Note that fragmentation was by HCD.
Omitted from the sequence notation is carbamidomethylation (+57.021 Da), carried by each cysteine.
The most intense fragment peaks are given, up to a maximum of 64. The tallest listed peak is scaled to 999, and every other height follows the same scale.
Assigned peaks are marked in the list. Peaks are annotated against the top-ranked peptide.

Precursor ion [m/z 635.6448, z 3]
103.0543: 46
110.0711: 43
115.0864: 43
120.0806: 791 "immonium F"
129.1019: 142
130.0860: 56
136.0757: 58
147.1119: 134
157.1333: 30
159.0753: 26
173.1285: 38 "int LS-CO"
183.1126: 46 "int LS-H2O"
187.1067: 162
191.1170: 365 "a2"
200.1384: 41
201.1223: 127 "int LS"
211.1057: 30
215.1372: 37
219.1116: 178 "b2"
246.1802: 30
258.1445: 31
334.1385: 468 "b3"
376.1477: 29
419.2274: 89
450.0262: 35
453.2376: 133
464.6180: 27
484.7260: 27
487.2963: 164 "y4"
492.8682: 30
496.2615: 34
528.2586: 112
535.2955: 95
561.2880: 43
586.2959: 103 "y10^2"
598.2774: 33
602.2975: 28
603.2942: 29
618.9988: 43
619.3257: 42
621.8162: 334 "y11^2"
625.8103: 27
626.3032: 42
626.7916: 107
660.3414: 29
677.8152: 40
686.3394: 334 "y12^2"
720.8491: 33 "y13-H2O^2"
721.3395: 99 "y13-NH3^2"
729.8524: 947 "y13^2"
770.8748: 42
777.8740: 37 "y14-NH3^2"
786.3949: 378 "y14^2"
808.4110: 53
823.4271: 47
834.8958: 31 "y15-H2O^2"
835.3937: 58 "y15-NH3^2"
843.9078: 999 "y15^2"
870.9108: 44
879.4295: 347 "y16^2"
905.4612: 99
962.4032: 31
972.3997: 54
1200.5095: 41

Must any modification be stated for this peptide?
No.

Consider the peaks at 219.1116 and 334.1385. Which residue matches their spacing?
A difference of 115.0269 is observed; it matches aspartate (D), residue mass 115.0269.

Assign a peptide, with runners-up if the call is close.
FADLSEAANRNNDALRQ
Probability: 0.99

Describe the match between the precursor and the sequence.
A theoretical m/z of 635.6452 puts the error at -0.6 ppm.

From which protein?
Vimentin (VIM, P08670), residues 295 to 311.

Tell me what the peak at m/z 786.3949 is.
The peak at m/z 786.3949 is assigned to y14^2, which represents the last 14 residues (LSEAANRNNDALRQ), charge 2+.

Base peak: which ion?
Peak m/z 843.9078 -> y15^2: the last 15 residues (DLSEAANRNNDALRQ), charge 2+.